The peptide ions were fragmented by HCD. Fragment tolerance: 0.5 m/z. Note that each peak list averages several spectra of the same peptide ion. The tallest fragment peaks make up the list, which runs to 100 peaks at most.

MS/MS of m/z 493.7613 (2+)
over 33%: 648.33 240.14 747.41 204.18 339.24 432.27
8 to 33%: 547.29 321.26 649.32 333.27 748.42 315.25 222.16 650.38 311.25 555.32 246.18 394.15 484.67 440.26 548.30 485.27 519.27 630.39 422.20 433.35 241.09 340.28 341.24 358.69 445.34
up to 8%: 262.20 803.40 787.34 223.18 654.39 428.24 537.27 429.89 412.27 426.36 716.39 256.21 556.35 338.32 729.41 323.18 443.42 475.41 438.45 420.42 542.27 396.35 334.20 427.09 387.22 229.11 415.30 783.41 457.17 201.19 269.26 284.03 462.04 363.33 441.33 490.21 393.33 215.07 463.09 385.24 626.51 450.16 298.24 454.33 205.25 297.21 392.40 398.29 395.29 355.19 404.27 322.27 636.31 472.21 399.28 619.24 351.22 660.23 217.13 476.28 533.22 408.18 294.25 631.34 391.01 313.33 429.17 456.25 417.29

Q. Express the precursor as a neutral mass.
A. 985.508 Da [(m/z − 1.00728) × 2].

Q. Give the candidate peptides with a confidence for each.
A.
* Q(-17.03)KVTDVEGK (near certain)

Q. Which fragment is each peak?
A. 204.18: y2, 222.16: b2-H2O, 240.14: b2, 311.25: a3, 321.26: b3-H2O, 333.27: y3, 339.24: b3, 422.20: b4-H2O, 432.27: y4, 433.35: y4 M+1, 440.26: b4, 441.33: b4 M+1, 484.67: precursor-H2O^2, 537.27: b5-H2O, 547.29: y5, 548.30: y5 M+1, 555.32: b5, 556.35: b5 M+1, 636.31: b6-H2O, 648.33: y6, 649.32: y6 M+1, 654.39: b6, 729.41: y7-H2O, 747.41: y7, 748.42: y7 M+1, 783.41: b7

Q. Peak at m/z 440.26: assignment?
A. m/z 440.26 = b4; the first 4 residues (QKVT), charge 1+.